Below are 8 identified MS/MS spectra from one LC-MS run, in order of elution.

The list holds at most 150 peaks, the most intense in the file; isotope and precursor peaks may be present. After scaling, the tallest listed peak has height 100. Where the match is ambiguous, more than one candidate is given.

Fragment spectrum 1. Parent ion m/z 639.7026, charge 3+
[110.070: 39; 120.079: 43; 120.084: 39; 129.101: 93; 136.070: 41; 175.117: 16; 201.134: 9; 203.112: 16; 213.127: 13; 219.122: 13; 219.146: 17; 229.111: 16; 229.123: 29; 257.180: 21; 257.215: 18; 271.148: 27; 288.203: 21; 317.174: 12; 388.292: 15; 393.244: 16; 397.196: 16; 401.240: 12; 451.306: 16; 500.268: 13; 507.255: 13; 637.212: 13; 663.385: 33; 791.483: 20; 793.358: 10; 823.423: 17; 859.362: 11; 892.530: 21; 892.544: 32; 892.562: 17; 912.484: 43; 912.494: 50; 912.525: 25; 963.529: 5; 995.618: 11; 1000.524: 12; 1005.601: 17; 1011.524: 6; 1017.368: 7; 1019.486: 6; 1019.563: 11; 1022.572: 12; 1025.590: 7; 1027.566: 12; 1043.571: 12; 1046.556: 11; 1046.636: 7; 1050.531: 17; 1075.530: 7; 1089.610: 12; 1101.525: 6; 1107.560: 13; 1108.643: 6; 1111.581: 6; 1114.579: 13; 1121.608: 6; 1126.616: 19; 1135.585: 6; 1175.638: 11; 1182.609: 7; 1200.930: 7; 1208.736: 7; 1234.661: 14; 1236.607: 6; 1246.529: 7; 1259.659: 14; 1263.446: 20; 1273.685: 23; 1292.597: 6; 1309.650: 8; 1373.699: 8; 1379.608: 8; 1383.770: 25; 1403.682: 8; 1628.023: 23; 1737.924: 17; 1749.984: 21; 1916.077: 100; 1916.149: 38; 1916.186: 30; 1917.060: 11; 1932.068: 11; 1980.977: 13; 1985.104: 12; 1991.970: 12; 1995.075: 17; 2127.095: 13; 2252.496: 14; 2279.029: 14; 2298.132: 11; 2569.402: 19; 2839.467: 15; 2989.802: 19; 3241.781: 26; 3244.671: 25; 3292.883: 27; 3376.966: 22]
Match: NRLVQTAELTKVFEIR
ID confidence: probable
Mass error: +0.8 ppm
Cleavages seen: 7 of 15
Taxon: Homo sapiens
Interpreted peaks: {"120.079": "F immonium", "175.117": "y(1)", "271.148": "b(2)", "288.203": "y(2)", "663.385": "y(5)", "791.483": "y(6)", "892.530": "y(7)", "912.494": "b(8)", "1005.601": "y(8)", "1025.590": "b(9)", "1108.643": "b(10)-H2O", "1126.616": "b(10)"}

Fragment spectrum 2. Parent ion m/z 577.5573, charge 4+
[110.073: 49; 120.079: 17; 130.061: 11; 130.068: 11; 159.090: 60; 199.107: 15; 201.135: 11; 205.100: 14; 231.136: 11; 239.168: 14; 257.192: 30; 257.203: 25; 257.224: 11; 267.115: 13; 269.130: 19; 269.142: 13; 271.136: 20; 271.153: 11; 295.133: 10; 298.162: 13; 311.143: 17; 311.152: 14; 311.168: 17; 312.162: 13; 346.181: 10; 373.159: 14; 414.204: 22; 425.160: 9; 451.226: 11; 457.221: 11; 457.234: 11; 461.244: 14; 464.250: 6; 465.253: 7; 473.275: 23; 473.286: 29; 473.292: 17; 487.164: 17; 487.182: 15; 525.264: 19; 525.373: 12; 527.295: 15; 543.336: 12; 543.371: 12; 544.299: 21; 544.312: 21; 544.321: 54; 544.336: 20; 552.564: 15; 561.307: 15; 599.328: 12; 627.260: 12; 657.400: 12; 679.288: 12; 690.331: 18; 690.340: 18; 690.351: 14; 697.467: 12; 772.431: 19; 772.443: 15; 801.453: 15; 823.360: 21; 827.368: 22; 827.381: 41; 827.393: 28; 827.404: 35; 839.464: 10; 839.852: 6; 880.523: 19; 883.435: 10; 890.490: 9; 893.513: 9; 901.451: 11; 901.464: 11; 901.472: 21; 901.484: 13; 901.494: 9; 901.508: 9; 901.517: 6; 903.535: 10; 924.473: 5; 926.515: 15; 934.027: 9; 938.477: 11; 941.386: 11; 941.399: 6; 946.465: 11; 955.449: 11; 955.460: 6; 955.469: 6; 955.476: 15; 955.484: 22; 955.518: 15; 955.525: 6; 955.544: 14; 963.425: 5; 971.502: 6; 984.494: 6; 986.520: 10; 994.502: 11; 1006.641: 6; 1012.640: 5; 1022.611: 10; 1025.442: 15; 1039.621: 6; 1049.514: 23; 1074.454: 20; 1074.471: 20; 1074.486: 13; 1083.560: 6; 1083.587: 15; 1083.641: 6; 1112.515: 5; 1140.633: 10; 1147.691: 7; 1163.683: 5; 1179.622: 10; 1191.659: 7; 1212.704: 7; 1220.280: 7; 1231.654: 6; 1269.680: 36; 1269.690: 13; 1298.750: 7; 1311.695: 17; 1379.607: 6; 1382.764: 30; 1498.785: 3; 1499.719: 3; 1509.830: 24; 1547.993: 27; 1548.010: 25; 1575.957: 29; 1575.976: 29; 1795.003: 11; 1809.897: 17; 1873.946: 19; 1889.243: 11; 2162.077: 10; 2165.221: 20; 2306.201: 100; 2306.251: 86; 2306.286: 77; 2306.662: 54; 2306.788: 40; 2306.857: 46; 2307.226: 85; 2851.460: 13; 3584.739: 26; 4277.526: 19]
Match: TPDQAILWLWKKHNMVNGR
ID confidence: probable
Mass error: -4.6 ppm
Cleavages seen: 10 of 18
Taxon: Homo sapiens
Interpreted peaks: {"110.073": "H immonium", "159.090": "W immonium", "199.107": "b(2)", "346.181": "y(3)", "414.204": "y(7)^2+", "425.160": "b(4)-NH3", "561.307": "y(13)^3+", "690.331": "y(6)", "827.393": "y(7)", "938.477": "y(8)-NH3", "955.484": "y(8)", "1083.587": "y(9)", "1269.680": "y(10)", "1382.764": "y(11)", "1795.003": "y(14)", "2307.226": "precursor"}

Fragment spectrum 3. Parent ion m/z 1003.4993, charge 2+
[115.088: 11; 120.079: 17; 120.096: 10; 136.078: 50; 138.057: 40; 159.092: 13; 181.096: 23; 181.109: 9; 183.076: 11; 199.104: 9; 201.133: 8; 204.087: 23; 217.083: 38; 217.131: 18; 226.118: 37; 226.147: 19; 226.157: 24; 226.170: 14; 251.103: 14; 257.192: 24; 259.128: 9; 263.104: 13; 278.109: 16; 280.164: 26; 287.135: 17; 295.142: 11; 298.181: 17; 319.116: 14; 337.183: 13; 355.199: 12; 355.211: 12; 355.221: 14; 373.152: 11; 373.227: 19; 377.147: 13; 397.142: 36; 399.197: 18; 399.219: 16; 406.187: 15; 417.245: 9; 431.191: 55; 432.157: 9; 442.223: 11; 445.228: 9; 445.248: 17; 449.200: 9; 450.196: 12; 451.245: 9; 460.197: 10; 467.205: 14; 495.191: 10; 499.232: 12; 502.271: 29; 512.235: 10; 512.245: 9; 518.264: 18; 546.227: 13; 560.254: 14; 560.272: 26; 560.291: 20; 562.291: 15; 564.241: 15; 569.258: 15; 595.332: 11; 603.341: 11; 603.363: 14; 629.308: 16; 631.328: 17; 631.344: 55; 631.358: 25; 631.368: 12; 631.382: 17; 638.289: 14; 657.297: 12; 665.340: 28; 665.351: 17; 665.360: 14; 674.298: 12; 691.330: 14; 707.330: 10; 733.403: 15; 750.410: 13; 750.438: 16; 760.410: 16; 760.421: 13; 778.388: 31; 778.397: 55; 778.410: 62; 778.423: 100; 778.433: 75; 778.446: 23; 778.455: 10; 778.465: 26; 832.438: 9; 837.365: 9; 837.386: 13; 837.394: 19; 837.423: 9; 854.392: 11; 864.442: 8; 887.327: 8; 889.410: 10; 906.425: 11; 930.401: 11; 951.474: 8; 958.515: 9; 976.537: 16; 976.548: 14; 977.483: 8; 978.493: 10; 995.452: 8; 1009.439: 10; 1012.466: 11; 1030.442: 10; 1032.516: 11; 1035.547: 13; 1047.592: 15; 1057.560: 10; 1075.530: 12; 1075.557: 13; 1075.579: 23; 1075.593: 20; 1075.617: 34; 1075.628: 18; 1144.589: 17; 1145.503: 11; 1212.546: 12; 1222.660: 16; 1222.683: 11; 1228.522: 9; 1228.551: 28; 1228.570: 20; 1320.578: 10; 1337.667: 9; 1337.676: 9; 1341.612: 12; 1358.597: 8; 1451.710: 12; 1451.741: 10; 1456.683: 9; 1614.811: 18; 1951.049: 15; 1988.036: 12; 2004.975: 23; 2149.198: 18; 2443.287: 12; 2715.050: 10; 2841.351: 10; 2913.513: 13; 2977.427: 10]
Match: FPKEYIPTVFDNYSAQS
ID confidence: secure
Mass error: +18.5 ppm
Cleavages seen: 10 of 16
Taxon: Homo sapiens
Interpreted peaks: {"120.079": "F immonium", "136.078": "Y immonium", "217.083": "y(2)-NH3", "217.131": "a(2)", "280.164": "internal PTV-H2O", "287.135": "y(3)-H2O", "298.181": "internal PTV", "355.199": "internal PKE", "355.211": "b(3)-H2O", "373.227": "b(3)", "377.147": "internal FDN", "445.248": "internal PTVF", "450.196": "internal YSAQ", "502.271": "b(4)", "518.264": "internal PKEY", "560.272": "internal PTVFD", "603.341": "b(10)-NH3^2+", "631.344": "internal PKEYI", "665.340": "b(5)", "760.410": "b(6)-H2O", "778.410": "b(6)", "958.515": "b(8)-H2O", "976.537": "b(8)", "1012.466": "y(9)-H2O", "1030.442": "y(9)", "1047.592": "a(9)", "1057.560": "b(9)-H2O", "1075.579": "b(9)", "1222.660": "b(10)", "1228.551": "y(11)", "1337.676": "b(11)", "1341.612": "y(12)", "1451.710": "b(12)", "1614.811": "b(13)"}

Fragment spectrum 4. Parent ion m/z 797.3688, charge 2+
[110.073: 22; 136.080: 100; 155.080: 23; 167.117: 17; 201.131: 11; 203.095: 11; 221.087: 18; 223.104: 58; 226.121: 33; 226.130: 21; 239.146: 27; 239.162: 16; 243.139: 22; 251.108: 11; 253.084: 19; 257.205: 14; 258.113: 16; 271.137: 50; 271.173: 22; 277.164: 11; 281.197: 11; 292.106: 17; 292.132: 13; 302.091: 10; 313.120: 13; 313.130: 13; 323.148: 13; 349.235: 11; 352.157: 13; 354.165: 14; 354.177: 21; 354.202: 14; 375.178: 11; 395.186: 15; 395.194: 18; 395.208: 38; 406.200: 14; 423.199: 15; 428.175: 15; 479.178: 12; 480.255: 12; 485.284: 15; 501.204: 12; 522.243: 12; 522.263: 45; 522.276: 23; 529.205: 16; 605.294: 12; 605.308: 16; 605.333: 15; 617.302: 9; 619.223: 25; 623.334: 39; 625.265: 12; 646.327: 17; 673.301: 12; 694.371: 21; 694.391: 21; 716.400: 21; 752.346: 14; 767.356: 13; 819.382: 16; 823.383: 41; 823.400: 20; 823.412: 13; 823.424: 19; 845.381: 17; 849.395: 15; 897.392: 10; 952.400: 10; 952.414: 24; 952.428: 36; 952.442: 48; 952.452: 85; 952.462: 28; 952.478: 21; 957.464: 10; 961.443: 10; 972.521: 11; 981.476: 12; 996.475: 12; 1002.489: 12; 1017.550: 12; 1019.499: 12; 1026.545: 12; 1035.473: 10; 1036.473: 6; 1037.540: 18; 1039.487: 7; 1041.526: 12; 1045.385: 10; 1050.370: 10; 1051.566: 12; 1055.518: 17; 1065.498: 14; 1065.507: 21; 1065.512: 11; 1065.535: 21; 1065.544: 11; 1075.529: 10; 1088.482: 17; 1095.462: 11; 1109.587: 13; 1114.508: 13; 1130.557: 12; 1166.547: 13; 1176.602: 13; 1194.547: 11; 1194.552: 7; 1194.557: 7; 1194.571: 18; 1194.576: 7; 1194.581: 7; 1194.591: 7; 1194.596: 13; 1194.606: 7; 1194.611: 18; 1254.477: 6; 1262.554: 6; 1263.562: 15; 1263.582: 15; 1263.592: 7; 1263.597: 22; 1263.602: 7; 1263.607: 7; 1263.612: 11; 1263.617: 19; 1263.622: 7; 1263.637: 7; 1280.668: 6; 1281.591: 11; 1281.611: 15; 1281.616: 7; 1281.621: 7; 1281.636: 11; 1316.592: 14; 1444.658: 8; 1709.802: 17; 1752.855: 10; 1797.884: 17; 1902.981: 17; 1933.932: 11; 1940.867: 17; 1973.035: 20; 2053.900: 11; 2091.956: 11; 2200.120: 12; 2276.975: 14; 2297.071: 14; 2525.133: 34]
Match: HDGIVTAEELESYM
ID confidence: secure
Mass error: +12.7 ppm
Cleavages seen: 11 of 13
Taxon: Homo sapiens
Interpreted peaks: {"110.073": "H immonium", "253.084": "b(2)", "292.106": "b(3)-H2O", "313.120": "y(2)", "395.208": "a(4)", "423.199": "b(4)", "522.263": "b(5)", "529.205": "y(4)", "605.308": "b(6)-H2O", "623.334": "b(6)", "694.371": "b(7)", "823.400": "b(8)", "952.442": "b(9)", "1037.540": "a(10)", "1065.535": "b(10)", "1176.602": "b(11)-H2O", "1194.571": "b(11)", "1263.582": "b(12)-H2O", "1281.611": "b(12)", "1444.658": "b(13)"}

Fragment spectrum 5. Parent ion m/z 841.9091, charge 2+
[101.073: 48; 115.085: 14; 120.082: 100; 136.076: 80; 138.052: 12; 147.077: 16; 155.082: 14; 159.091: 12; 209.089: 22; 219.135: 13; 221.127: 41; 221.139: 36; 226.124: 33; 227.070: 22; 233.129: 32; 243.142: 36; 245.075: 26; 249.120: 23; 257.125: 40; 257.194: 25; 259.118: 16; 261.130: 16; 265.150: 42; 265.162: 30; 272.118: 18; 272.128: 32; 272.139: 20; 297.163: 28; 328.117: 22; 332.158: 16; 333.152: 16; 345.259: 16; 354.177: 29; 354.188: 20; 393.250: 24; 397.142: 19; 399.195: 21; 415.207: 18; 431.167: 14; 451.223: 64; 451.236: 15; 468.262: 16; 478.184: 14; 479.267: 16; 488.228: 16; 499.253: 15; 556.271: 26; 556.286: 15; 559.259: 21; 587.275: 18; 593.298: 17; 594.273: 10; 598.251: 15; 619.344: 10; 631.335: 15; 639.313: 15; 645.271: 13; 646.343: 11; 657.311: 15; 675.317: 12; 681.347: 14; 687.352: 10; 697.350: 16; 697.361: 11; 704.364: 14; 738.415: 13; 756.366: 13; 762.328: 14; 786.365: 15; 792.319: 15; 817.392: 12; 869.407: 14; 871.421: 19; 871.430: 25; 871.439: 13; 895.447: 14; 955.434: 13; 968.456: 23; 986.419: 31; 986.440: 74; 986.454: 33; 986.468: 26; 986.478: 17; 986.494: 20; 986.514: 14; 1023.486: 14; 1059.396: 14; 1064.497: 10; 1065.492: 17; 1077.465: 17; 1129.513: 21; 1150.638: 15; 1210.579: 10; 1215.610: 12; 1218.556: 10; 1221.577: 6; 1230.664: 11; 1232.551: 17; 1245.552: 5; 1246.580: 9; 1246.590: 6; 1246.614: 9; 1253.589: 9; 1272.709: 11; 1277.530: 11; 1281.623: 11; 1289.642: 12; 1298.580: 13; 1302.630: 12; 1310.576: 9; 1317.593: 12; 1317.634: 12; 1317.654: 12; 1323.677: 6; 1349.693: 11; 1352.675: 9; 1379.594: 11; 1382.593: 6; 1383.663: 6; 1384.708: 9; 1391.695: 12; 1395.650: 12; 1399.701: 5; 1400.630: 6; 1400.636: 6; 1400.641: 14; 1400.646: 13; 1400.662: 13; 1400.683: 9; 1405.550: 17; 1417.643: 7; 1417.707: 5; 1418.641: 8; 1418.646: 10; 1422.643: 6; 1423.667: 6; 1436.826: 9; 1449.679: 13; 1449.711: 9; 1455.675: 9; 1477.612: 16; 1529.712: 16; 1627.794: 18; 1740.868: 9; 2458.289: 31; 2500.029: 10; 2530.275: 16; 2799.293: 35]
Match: VGDVGQTVDDPYATFV
ID confidence: probable
Mass error: +11.9 ppm
Cleavages seen: 9 of 15
Taxon: Homo sapiens
Interpreted peaks: {"101.073": "Q immonium", "120.082": "F immonium", "136.076": "Y immonium", "265.150": "y(2)", "272.118": "internal GDV", "272.128": "b(3)", "328.117": "internal DDP", "332.158": "internal PYA", "556.271": "b(6)", "639.313": "b(7)-H2O", "657.311": "b(7)", "697.350": "y(6)", "756.366": "b(8)", "871.421": "b(9)", "968.456": "b(10)-H2O", "986.440": "b(10)", "1065.492": "b(11)-H2O", "1218.556": "a(12)", "1246.580": "b(12)", "1317.593": "b(13)", "1400.641": "b(14)-H2O", "1418.641": "b(14)"}

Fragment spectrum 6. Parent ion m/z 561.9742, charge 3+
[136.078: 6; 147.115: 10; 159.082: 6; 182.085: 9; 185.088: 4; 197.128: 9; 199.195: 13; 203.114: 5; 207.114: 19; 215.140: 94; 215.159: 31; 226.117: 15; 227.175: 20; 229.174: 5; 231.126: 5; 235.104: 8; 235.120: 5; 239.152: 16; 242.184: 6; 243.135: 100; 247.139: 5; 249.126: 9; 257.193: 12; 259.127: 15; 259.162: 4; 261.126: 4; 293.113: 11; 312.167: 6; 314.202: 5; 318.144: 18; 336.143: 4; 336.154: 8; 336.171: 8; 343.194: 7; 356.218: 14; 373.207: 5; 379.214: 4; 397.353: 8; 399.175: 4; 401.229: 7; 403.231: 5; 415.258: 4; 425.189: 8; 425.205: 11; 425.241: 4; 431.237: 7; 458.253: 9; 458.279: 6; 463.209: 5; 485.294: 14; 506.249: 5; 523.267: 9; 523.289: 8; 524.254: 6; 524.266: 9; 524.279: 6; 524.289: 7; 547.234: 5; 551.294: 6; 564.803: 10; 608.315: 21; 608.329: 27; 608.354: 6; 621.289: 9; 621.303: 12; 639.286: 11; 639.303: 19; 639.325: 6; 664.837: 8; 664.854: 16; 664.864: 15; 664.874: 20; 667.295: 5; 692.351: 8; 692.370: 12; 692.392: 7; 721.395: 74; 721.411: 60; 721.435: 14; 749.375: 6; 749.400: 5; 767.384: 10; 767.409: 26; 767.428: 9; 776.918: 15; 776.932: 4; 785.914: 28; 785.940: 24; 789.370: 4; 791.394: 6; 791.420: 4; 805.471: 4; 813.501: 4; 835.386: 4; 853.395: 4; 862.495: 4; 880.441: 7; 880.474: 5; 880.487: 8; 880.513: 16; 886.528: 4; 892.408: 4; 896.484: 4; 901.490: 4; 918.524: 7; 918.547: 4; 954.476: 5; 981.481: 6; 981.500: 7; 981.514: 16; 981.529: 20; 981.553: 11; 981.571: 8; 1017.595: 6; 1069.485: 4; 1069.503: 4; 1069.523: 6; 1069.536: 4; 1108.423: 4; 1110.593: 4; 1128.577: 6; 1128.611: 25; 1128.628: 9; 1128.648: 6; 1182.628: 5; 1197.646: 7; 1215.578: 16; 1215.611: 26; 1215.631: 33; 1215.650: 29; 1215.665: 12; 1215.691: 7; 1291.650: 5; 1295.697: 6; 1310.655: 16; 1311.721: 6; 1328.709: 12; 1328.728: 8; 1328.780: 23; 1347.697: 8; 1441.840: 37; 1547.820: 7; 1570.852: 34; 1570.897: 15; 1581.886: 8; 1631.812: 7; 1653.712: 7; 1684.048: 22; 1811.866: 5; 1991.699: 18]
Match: IEILSFTIKDVYDK
ID confidence: secure
Mass error: -7.3 ppm
Cleavages seen: 12 of 13
Taxon: Homo sapiens
Interpreted peaks: {"136.078": "Y immonium", "147.115": "y(1)", "207.114": "internal SF-CO", "215.140": "a(2)", "227.175": "internal IL", "235.104": "internal SF", "242.184": "internal IK", "243.135": "b(2)", "249.126": "internal FT", "318.144": "internal SFT-H2O", "336.154": "internal SFT", "343.194": "internal KDV", "356.218": "b(3)", "425.205": "y(3)", "506.249": "y(4)-H2O", "524.266": "y(4)", "524.289": "y(13)^3+", "564.803": "y(9)^2+", "608.315": "y(10)^2+", "621.289": "y(5)-H2O", "639.303": "y(5)", "664.854": "y(11)^2+", "721.395": "y(12)^2+", "749.375": "y(6)-H2O", "767.384": "y(6)", "776.918": "y(13)-H2O^2+", "785.914": "y(13)^2+", "862.495": "y(7)-H2O", "880.487": "y(7)", "981.529": "y(8)", "1110.593": "y(9)-H2O", "1128.577": "y(9)", "1197.646": "y(10)-H2O", "1215.631": "y(10)", "1310.655": "y(11)-H2O", "1311.721": "y(11)-NH3", "1328.709": "y(11)", "1441.840": "y(12)", "1570.852": "y(13)"}

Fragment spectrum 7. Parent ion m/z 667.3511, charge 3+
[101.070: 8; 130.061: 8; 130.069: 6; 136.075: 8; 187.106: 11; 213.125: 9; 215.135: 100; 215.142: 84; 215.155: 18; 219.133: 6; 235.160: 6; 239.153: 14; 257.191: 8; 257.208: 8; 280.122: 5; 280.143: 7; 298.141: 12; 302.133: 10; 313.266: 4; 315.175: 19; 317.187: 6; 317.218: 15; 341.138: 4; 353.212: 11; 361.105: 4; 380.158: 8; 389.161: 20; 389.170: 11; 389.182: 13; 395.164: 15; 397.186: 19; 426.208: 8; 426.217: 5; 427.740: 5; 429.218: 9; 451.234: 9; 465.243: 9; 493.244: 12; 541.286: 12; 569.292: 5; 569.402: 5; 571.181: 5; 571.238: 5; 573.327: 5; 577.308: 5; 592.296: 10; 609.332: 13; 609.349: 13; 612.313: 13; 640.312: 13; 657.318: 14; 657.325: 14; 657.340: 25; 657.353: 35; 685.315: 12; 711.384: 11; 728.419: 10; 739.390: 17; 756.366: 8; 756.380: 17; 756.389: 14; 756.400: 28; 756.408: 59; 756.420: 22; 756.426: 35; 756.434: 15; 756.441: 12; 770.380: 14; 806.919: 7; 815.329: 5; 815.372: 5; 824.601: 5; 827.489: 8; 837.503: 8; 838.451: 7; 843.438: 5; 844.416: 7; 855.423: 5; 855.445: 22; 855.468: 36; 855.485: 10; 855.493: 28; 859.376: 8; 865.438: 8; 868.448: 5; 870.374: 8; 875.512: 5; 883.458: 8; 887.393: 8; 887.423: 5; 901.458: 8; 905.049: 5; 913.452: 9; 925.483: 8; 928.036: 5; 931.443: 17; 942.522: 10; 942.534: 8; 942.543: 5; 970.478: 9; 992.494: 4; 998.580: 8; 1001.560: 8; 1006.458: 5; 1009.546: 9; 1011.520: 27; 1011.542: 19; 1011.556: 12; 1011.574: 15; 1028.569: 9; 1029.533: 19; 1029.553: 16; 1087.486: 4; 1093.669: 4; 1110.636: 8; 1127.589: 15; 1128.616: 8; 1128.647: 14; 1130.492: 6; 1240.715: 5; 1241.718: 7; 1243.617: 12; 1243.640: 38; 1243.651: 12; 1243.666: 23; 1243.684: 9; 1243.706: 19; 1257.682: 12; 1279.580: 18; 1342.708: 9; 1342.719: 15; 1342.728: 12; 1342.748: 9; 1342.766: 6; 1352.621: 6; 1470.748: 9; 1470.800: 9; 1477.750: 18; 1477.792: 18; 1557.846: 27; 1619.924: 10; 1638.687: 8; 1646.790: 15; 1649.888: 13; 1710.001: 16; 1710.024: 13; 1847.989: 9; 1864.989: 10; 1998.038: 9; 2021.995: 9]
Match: FPQNGLVVSSVDVQSVEPV
ID confidence: secure
Mass error: +2.6 ppm
Cleavages seen: 11 of 18
Taxon: Homo sapiens
Interpreted peaks: {"101.070": "Q immonium", "215.142": "y(2)", "302.133": "internal SVD", "389.170": "internal SSVD", "397.186": "internal PQNG", "609.332": "internal PQNGLV", "640.312": "b(6)-NH3", "657.340": "b(6)", "728.419": "a(7)", "739.390": "b(7)-NH3", "756.400": "b(7)", "827.489": "a(8)", "838.451": "b(8)-NH3", "855.423": "y(8)-NH3", "855.468": "b(8)", "925.483": "b(9)-NH3", "942.522": "b(9)", "1001.560": "a(10)", "1011.520": "b(10)-H2O", "1029.533": "b(10)", "1110.636": "b(11)-H2O", "1127.589": "y(11)-H2O", "1128.616": "b(11)", "1243.640": "b(12)", "1342.708": "b(13)", "1470.748": "b(14)", "1557.846": "b(15)", "1864.989": "b(18)-H2O"}

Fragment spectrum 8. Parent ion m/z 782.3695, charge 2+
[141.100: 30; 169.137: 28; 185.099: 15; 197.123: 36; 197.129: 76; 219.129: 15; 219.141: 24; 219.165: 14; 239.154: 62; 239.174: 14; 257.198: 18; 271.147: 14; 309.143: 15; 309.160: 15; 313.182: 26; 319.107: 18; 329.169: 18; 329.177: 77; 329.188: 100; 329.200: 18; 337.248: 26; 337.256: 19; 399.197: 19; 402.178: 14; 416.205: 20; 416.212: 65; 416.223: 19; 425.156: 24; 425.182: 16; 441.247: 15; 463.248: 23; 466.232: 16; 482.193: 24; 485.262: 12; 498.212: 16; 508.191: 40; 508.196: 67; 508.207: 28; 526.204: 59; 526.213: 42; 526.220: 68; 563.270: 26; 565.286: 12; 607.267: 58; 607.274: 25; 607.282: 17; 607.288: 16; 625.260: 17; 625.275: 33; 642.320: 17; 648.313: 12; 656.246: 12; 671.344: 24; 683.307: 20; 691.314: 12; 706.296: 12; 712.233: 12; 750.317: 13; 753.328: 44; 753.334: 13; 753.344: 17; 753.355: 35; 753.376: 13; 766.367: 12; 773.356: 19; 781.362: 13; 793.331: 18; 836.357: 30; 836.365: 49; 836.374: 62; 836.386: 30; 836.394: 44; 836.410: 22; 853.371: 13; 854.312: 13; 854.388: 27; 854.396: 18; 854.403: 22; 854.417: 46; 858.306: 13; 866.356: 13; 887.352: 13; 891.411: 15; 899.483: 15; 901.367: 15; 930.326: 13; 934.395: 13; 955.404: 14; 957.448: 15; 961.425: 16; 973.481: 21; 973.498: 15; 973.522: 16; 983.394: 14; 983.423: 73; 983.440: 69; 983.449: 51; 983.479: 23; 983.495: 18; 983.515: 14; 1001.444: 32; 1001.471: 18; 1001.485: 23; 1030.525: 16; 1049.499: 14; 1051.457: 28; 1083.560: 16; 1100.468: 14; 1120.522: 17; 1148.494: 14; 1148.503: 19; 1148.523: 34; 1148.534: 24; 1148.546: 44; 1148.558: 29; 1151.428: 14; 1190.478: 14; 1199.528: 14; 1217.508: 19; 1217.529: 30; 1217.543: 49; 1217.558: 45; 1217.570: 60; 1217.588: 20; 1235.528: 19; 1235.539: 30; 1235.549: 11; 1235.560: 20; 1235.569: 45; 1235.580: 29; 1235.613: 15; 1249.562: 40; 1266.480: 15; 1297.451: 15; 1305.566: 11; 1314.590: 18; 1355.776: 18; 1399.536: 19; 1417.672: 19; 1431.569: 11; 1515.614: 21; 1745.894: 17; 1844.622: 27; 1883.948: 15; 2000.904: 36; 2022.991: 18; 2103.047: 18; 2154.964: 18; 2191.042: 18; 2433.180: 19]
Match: (ac)-MNHTVQTFFSPVN
ID confidence: secure
Mass error: +3.6 ppm
Cleavages seen: 8 of 12
Interpreted peaks: {"329.177": "y(3)", "399.197": "y(4)-NH3", "416.212": "y(4)", "425.156": "b(3)", "466.232": "internal HTVQ", "498.212": "a(4)", "508.196": "b(4)-H2O", "526.204": "b(4)", "563.270": "y(5)", "607.267": "b(5)-H2O", "625.275": "b(5)", "753.328": "b(6)", "773.356": "precursor-H2O^2+", "836.374": "b(7)-H2O", "854.388": "b(7)", "983.440": "b(8)-H2O", "1001.444": "b(8)", "1120.522": "a(9)", "1148.523": "b(9)", "1217.543": "b(10)-H2O", "1235.560": "b(10)", "1314.590": "b(11)-H2O"}

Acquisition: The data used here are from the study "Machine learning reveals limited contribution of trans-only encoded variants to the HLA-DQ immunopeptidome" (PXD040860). Material from Homo sapiens was analysed. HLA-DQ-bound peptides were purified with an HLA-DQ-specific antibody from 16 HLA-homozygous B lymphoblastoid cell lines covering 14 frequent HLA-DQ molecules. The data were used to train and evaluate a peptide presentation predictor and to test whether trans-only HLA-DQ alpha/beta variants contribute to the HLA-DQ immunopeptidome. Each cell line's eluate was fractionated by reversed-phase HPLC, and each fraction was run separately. Experimental condition: run type: fraction series; strain: IHW09060; material: HLA-homozygous B lymphoblastoid cells; medium: RPMI with 15% fetal bovine serum and sodium pyruvate; extract: HLA-DQ-bound peptides (SPVL3 antibody affinity eluate); fraction: RP-HPLC fraction 24. Prep note: protease digestion skipped. The instrument in this experiment was TripleTOF 5600.